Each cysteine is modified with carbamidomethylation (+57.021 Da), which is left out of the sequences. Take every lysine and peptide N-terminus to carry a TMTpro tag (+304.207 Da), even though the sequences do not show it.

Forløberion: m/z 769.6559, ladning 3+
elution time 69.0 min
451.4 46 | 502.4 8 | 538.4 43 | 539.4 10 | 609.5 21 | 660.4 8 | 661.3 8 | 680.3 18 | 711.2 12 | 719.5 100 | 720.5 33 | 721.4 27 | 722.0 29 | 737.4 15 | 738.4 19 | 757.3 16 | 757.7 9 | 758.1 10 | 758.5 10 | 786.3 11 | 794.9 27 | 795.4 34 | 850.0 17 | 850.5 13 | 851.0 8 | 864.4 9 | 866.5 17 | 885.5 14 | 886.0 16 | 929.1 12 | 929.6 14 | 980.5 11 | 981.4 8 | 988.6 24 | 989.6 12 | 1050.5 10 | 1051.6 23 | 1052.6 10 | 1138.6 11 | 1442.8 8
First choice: QMADGGWGEDFESCEER (tentative)
Observed mass: 2305.946 Da
Peak assignments:
451.4 46 "?" | 502.4 8 "?" | 538.4 43 "?" | 539.4 10 "?" | 609.5 21 "?" | 660.4 8 "?" | 661.3 8 "?" | 680.3 18 "y5" | 711.2 12 "?" | 719.5 100 "?" | 720.5 33 "?" | 721.4 27 "?" | 722.0 29 "?" | 737.4 15 "?" | 738.4 19 "?" | 757.3 16 "?" | 757.7 9 "?" | 758.1 10 "?" | 758.5 10 "?" | 786.3 11 "?" | 794.9 27 "?" | 795.4 34 "?" | 850.0 17 "?" | 850.5 13 "?" | 851.0 8 "?" | 864.4 9 "b6" | 866.5 17 "?" | 885.5 14 "?" | 886.0 16 "?" | 929.1 12 "b14-H2O++ or y16-H2O++" | 929.6 14 "?" | 980.5 11 "?" | 981.4 8 "?" | 988.6 24 "?" | 989.6 12 "?" | 1050.5 10 "b7" | 1051.6 23 "?" | 1052.6 10 "?" | 1138.6 11 "?" | 1442.8 8 "?"

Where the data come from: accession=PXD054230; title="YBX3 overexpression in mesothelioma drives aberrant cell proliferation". The sample analysed here came from Homo sapiens. Sample details: material: cultured cells; mixed conditions: mesothelioma patient-derived cell lines 7T, 8T, 13T and healthy primary control cells. Digestion enzyme: trypsin. Measured on Orbitrap Fusion Lumos (CID). Fragment tolerance: 0.5 m/z.